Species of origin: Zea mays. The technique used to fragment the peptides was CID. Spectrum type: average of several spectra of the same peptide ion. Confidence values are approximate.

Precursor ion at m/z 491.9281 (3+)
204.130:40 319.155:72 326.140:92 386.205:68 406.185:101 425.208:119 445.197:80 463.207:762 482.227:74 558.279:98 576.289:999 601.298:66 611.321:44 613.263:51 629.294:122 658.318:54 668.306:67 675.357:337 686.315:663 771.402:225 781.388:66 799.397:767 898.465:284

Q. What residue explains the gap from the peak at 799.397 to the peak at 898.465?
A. The match is valine (V): gap 99.068, residue mass 99.068.

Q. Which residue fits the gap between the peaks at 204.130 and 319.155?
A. The residue mass of aspartate (D) is 115.027, which matches the gap of 115.025.

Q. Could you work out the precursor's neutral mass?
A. That works out to 1472.762 Da: (m/z − 1.00728) × 3.

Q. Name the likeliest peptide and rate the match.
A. TSHVGFGLVLGSDGK
Posterior probability: 99%

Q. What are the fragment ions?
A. {"576.289": "y6", "799.397": "b8", "463.207": "y5", "686.315": "b7", "675.357": "y7", "898.465": "b9", "771.402": "a8", "629.294": "b6", "425.208": "b4", "406.185": "y4", "558.279": "y6-H2O", "326.140": "b3", "445.197": "y5-H2O", "482.227": "b5", "319.155": "y3", "386.205": "y8-NH3 2+", "668.306": "b7-H2O", "601.298": "a6", "781.388": "b8-H2O", "658.318": "a7", "204.130": "y2"}

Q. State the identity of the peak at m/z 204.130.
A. At m/z 204.130 the ion is y2, which denotes the last 2 residues (GK), charge 1+.

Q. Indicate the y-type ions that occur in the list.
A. y2, y3, y4, y5, y6 and y7.

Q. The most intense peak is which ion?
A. The signal at m/z 576.289 is annotated y6: the last 6 residues (LGSDGK), charge 1+.

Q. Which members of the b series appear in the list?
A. b3, b4, b5, b6, b7, b8 and b9.